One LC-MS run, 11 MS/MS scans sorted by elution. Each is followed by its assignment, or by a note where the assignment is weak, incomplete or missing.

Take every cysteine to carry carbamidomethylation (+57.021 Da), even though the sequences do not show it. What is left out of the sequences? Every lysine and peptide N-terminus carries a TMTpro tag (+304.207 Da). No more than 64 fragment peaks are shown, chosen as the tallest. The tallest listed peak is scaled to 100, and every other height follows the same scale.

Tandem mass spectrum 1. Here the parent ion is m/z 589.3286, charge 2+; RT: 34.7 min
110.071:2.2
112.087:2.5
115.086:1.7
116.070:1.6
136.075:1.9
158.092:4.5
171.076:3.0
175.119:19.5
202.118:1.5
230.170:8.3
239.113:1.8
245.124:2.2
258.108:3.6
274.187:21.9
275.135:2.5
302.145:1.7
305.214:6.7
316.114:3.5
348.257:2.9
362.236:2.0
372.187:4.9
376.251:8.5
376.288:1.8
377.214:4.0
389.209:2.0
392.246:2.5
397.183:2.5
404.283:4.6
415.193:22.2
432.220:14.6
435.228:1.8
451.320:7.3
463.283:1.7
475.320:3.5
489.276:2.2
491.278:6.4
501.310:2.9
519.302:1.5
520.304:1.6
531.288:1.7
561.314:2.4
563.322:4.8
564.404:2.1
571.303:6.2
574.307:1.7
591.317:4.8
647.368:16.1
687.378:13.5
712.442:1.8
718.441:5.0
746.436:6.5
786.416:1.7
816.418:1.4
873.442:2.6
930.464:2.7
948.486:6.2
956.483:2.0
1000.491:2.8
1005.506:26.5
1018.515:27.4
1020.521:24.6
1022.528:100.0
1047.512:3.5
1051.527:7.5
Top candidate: GEVGVP(+15.99)GSR
Estimated confidence: fair, 70%
Ions assigned: 112.087 Imm-R-NH3 | 158.092 y1-NH3 | 175.119 y1 | 245.124 y2-NH3 | 258.108 int. P(+15.99)GS | 302.145 y3-NH3 | 305.214 tag ion | 362.236 b1 | 415.193 y4-NH3 | 432.220 y4 | 463.283 a2 | 491.278 b2 | 531.288 y5 | 647.368 b4 | 687.378 y7 | 718.441 a5 | 746.436 b5 | 816.418 y8

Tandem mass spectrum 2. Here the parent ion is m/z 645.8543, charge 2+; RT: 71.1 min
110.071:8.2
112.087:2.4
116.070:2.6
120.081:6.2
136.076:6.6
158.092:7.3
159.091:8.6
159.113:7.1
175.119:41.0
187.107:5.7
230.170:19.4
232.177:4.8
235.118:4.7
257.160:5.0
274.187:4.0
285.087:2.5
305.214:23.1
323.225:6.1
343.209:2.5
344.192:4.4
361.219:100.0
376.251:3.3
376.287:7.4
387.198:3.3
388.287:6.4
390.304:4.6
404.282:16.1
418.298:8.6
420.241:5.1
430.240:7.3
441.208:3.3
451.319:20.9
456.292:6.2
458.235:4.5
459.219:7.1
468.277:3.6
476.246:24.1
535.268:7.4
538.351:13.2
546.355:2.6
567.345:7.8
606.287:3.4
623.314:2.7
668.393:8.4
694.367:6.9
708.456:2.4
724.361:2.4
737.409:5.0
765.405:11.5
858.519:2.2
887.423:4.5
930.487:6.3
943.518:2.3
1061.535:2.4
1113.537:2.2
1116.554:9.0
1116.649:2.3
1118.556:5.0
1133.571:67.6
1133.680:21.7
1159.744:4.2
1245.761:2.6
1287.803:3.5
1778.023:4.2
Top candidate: VYTFN(+0.98)SVR
Estimated confidence: firm, 99%
Ions assigned: 112.087 Imm-R-NH3 | 120.081 Imm-F | 136.076 Imm-Y | 158.092 y1-NH3 | 159.113 int. SV-CO | 175.119 y1 | 187.107 int. SV | 257.160 y2-NH3 | 274.187 y2 | 305.214 tag ion | 343.209 y3-H2O | 344.192 y3-NH3 | 361.219 y3 | 376.287 a1 | 404.282 b1 | 458.235 y4-H2O | 459.219 y4-NH3 | 476.246 y4 | 567.345 b2 | 606.287 y5-NH3 | 623.314 y5 | 668.393 b3 | 724.361 y6 | 887.423 y7 | 930.487 b5

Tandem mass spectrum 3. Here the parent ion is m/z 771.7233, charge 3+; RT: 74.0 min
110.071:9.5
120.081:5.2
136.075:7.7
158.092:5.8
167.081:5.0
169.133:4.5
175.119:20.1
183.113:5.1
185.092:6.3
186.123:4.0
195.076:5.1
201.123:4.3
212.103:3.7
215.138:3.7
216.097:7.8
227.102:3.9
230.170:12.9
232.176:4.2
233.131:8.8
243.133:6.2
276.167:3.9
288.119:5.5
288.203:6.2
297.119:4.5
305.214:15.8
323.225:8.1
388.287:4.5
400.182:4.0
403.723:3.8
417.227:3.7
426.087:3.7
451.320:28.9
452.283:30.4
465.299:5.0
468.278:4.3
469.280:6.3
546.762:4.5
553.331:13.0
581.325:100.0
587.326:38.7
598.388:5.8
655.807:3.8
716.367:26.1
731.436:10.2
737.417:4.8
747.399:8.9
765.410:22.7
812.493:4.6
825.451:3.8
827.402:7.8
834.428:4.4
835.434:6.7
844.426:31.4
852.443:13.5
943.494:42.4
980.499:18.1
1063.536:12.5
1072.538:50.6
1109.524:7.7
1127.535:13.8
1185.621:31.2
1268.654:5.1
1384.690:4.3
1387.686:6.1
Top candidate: FEPSSQM(+15.99)IEVQEGQNLR via the M+1 peak
Estimated confidence: firm, 99%
Ions assigned: 120.081 Imm-F | 158.092 y1-NH3 | 167.081 int. PS-H2O | 175.119 y1 | 185.092 int. PS | 215.138 int. IE-CO | 216.097 int. SQ | 227.102 int. EP | 243.133 int. IE | 288.203 y2 | 305.214 tag ion | 400.182 int. PSSQ | 452.283 b1 | 553.331 a2 | 581.325 b2 | 587.326 y5 | 716.367 y6 | 737.417 a4 | 747.399 b4-H2O | 765.410 b4 | 827.402 y7-NH3 | 834.428 b5-H2O | 835.434 b5-H2O iso1 | 844.426 y7 | 852.443 b5 | 943.494 y8 | 980.499 b6 | 1063.536 b7-CH4SO | 1072.538 y9 | 1109.524 b7-H2O | 1127.535 b7 | 1185.621 y10 | 1268.654 y11-CH4SO

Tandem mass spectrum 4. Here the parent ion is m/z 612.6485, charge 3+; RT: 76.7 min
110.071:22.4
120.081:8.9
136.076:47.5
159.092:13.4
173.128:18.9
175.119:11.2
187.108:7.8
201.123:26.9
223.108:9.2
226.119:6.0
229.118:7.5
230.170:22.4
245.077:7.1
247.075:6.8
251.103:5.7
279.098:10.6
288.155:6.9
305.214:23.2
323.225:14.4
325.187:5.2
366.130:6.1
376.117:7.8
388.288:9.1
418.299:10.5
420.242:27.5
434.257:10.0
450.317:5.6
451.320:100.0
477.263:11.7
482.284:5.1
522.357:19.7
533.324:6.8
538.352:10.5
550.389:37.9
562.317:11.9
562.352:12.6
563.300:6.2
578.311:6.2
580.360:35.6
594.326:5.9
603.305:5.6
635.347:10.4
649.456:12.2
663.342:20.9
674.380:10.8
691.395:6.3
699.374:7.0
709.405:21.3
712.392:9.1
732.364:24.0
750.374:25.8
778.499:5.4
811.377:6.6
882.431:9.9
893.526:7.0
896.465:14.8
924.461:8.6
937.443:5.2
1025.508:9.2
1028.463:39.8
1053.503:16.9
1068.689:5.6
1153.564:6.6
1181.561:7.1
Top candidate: N(+0.98)GWSYDVEEK
Estimated confidence: firm, 99%
Ions assigned: 136.076 Imm-Y | 159.092 Imm-W | 201.123 int. VE-CO | 223.108 int. SY-CO | 229.118 int. VE | 251.103 int. SY | 279.098 int. YD | 305.214 tag ion | 366.130 int. SYD | 420.242 b1 | 451.320 y1 | 477.263 b2 | 562.352 y2-H2O | 580.360 y2 | 635.347 a3 | 663.342 b3 | 691.395 y3-H2O | 709.405 y3 | 732.364 b4-H2O | 750.374 b4 | 1028.463 b6

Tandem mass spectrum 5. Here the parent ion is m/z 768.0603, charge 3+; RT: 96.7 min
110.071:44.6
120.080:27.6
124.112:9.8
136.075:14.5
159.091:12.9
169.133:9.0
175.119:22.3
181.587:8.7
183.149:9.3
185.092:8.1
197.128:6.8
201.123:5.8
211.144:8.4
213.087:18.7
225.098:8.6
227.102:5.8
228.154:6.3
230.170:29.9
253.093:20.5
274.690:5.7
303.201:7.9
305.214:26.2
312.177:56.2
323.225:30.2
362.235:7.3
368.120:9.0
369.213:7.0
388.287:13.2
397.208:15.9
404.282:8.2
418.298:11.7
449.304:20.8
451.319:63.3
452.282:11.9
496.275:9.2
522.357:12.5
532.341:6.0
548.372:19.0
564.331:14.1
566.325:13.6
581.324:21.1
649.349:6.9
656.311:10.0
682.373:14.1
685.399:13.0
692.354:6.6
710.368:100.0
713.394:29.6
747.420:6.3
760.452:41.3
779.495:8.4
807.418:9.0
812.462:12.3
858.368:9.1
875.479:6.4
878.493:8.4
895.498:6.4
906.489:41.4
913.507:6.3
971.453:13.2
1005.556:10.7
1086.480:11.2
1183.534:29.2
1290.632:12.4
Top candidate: FEEPVVLPDLSDQTDHR via the M+1 peak
Estimated confidence: firm, 99%
Ions assigned: 110.071 Imm-H | 120.080 Imm-F | 169.133 int. PV-CO | 175.119 y1 | 183.149 int. LP-CO | 185.092 int. PD-CO | 197.128 int. PV | 201.123 int. LS | 211.144 int. LP | 213.087 int. PD | 225.098 int. DH-CO | 227.102 int. EP | 253.093 int. DH | 305.214 tag ion | 312.177 y2 | 452.282 b1 | 581.324 b2 | 656.311 y5 | 682.373 a3 | 692.354 b3-H2O | 710.368 b3 | 807.418 b4 | 858.368 y7 | 878.493 a5 | 906.489 b5 | 971.453 y8 | 1005.556 b6 | 1086.480 y9 | 1183.534 y10

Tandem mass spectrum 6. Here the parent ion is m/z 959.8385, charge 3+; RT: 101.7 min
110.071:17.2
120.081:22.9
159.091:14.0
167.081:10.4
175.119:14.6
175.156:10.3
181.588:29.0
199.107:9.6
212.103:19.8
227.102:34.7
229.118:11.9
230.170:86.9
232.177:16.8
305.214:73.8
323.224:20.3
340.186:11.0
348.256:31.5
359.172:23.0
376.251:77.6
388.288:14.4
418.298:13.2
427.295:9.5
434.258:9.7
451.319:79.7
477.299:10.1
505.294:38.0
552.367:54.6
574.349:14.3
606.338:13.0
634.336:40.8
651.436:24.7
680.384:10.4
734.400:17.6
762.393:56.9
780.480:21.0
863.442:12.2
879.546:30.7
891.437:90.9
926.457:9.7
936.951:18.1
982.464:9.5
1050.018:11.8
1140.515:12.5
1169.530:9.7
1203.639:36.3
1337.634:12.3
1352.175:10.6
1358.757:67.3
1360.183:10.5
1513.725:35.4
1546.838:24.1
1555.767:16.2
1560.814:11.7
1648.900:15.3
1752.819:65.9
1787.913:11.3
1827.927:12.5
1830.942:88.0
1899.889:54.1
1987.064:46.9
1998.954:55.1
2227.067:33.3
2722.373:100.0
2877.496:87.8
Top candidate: no confident match

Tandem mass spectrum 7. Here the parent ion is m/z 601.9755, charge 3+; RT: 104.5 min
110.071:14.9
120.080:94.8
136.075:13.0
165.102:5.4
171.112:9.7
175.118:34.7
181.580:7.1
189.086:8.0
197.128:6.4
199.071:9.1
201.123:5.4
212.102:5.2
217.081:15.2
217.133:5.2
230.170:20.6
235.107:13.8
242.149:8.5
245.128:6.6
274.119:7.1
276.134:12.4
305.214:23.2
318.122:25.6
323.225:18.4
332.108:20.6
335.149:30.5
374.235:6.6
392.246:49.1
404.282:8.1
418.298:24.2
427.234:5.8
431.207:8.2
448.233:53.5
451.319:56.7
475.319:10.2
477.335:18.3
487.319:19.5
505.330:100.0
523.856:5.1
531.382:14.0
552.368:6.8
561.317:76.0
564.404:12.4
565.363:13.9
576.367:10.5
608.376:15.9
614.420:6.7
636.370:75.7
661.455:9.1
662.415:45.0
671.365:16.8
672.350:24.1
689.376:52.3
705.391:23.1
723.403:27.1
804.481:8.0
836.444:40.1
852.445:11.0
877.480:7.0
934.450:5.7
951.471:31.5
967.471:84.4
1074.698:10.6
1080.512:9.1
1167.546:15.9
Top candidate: SLMSEDFQLLCR via the M+1 peak
Estimated confidence: firm, 99%
Ions assigned: 120.080 Imm-F | 175.118 y1 | 189.086 int. SE-CO | 199.071 int. SE-H2O | 217.081 int. SE | 242.149 int. QL | 276.134 int. FQ | 305.214 tag ion | 318.122 y2-NH3 | 332.108 int. SED | 335.149 y2 | 392.246 b1 | 431.207 y3-NH3 | 448.233 y3 | 477.335 a2 | 487.319 b2-H2O | 505.330 b2 | 561.317 y4 | 608.376 a3 | 636.370 b3 | 672.350 y5-NH3 | 689.376 y5 | 705.391 b4-H2O | 723.403 b4 | 836.444 y6 | 852.445 b5 | 934.450 y7-NH3 | 951.471 y7 | 967.471 b6 | 1080.512 y8 | 1167.546 y9

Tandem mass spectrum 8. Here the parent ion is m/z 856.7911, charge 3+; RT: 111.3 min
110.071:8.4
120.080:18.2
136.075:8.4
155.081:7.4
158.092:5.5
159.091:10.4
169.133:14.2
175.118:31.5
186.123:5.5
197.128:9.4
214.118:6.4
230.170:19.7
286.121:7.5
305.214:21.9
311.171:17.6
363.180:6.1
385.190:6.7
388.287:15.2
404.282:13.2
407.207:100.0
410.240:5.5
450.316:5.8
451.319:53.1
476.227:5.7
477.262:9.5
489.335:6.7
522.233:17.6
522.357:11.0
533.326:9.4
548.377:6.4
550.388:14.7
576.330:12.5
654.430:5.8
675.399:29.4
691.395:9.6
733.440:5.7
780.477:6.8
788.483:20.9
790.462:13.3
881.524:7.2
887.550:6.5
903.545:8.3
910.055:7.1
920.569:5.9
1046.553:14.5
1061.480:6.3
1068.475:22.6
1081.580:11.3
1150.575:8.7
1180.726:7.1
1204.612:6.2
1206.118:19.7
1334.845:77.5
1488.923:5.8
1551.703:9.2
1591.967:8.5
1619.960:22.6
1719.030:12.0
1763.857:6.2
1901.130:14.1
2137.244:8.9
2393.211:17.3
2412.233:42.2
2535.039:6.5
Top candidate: GDVVIVLTGWRPGSGFTN(+0.98)TMR
Estimated confidence: good, 90%
Ions assigned: 120.080 Imm-F | 158.092 y1-NH3 | 159.091 Imm-W | 175.118 y1 | 305.214 tag ion | 407.207 y3 | 477.262 b2 | 522.233 y4 | 576.330 b3 | 675.399 b4 | 788.483 b5 | 790.462 b12-H2O++ | 887.550 b6 | 1046.553 y19++ | 1068.475 y10 | 1081.580 b18++ | 1551.703 y14-NH3 | 1763.857 y16-NH3

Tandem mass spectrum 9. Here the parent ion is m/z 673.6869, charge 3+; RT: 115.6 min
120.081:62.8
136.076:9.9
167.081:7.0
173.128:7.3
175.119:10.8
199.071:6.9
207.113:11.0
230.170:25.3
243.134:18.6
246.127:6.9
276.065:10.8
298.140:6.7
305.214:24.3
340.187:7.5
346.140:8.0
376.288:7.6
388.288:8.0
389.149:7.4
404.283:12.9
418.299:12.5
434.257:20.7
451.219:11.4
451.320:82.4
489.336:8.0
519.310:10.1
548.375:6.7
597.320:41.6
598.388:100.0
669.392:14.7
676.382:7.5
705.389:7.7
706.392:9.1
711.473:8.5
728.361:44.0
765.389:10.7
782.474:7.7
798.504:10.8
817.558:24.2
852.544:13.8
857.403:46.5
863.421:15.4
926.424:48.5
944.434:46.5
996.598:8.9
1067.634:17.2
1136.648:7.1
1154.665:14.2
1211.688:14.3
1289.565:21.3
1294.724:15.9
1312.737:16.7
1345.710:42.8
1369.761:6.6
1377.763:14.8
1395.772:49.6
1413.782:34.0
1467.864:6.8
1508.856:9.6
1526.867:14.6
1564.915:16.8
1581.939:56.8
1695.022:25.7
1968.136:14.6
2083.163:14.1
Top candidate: EYMESFESIFK via the M+1 peak
Estimated confidence: firm, 99%
Ions assigned: 120.081 Imm-F | 136.076 Imm-Y | 305.214 tag ion | 434.257 b1 | 451.320 y1 | 597.320 b2 | 598.388 y2 | 711.473 y3 | 728.361 b3 | 798.504 y4 | 857.403 b4 | 926.424 b5-H2O | 944.434 b5 | 1289.565 b8-H2O

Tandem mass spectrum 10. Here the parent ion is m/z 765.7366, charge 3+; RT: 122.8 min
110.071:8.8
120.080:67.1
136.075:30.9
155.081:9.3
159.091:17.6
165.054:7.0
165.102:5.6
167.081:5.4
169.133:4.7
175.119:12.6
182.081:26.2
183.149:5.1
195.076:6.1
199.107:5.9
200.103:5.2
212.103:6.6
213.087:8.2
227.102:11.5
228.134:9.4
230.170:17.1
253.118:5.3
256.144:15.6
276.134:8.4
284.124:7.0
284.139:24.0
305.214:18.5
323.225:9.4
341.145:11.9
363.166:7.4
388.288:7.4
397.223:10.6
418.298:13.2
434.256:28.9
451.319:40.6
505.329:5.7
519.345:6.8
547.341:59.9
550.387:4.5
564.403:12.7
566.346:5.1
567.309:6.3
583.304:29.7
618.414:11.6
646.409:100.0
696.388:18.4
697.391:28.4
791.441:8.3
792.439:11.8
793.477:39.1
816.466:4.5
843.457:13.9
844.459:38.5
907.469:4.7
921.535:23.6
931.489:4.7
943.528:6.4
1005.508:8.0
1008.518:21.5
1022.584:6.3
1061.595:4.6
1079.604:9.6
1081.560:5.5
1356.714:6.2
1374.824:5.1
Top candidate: ELVFQTGPENPWLVQAY
Estimated confidence: firm, 99%
Ions assigned: 120.080 Imm-F | 136.075 Imm-Y | 155.081 int. GP | 159.091 Imm-W | 182.081 y1 | 199.107 int. PE-CO | 200.103 int. QA | 212.103 int. NP | 227.102 int. PE | 228.134 int. VQ | 253.118 y2 | 256.144 int. PW-CO | 276.134 int. FQ | 284.124 int. GPE | 284.139 int. PW | 305.214 tag ion | 341.145 int. PEN | 363.166 y3-H2O | 397.223 int. PWL | 434.256 b1 | 519.345 a2 | 547.341 b2 | 618.414 a3 | 646.409 b3 | 793.477 b4 | 921.535 b5 | 1022.584 b6 | 1061.595 b7-H2O | 1079.604 b7

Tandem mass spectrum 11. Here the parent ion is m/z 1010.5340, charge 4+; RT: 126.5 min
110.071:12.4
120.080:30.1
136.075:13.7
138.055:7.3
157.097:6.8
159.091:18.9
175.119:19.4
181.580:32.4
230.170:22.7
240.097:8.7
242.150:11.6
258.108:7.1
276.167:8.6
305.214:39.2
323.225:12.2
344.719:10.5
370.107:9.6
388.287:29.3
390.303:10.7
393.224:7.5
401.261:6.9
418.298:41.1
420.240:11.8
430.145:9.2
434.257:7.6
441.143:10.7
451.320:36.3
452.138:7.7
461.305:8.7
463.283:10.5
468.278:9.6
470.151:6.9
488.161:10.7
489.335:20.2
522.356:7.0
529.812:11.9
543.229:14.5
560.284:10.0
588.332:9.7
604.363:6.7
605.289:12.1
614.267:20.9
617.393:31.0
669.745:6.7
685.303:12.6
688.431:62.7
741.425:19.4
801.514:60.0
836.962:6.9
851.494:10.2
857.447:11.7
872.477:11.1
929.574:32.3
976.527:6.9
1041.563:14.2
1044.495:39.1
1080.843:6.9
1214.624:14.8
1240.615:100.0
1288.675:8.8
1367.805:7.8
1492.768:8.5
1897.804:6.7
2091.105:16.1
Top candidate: LAQALQEDDFGVAWVEAFAKPVPQVDEAETR via the M+1 peak
Estimated confidence: firm, 99%
Ions assigned: 120.080 Imm-F | 157.097 int. GV | 159.091 Imm-W | 175.119 y1 | 240.097 int. QE-H2O | 242.150 int. LQ | 258.108 int. QE | 276.167 y2 | 305.214 tag ion | 390.303 a1 | 418.298 b1 | 488.161 int. QEDD | 489.335 b2 | 605.289 y5 | 617.393 b3 | 688.431 b4 | 801.514 b5 | 836.962 y12++ | 872.477 y13++ | 929.574 b6 | 1044.495 y9 | 1240.615 y11 | 1288.675 b9 | 1492.768 b11 | 2091.105 y16

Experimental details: Sample species: Mus musculus. Experimental condition: material: chondrocytes; extract: total protein (unenriched); fraction: 06. Protein digestion was performed with trypsin. Spectra from Orbitrap Fusion Lumos.